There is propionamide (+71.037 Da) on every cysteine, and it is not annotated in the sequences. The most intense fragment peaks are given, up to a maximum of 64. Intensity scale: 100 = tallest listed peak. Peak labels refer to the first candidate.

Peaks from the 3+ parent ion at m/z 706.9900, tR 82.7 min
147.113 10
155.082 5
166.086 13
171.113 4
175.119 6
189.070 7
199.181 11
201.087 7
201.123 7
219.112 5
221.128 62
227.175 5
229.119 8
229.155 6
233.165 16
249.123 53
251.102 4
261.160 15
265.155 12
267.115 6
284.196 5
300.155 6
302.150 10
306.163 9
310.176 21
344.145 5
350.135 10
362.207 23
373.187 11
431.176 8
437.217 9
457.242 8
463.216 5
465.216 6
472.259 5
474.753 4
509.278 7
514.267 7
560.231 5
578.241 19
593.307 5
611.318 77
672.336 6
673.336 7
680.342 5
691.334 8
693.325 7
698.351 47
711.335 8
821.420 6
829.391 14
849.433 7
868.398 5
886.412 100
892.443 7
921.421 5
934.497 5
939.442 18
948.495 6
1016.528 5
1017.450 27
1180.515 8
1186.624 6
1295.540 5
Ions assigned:
y1: 147.113
y2: 310.176
y3: 457.242
y4: 514.267
y5: 611.318
y5 2+: 306.163
y6: 698.351
y7: 829.391
y8: 886.412
y9: 1017.450
y10: 1180.515
y11: 1295.540
b2: 249.123
b3: 362.207
b4: 509.278
b6: 711.335
b8: 939.442
y6-H2O: 680.342
y8-H2O: 868.398
b6-H2O: 693.325
a2: 221.128
internal PG: 155.082
internal MG: 189.070
internal DL-CO: 201.123
internal DL: 229.119
internal FI-CO: 233.165
internal FI: 261.160
internal PGF: 302.150
internal DLD: 344.145
internal FSD: 350.135
internal SDLD: 431.176
internal IFSD: 463.216
internal PGFY: 465.216
Hits:
1. TFIFSDLDYMGMSPGFYK (prob. 0.99)
Mods: none
Formula: C100H139N19O28S2
Calculated monoisotopic mass: 2117.9478 Da
Share of listed intensity explained: 74%
Bond coverage: 15 of 17
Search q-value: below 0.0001
Source protein: Tryptophan--tRNA ligase, cytoplasmic (WARS1, P17248)
Species: Bos taurus
Stretches of unproven order: T1-F2, S5-D6

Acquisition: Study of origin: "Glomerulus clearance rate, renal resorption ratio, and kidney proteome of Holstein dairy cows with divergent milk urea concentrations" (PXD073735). Species: Bos taurus. Recorded for this sample: strain: German Holstein; material: kidney cortex and medulla; medium: total mixed ration, 15% crude protein. Proteins were proteolysed with trypsin. Acquired on Q Exactive HF.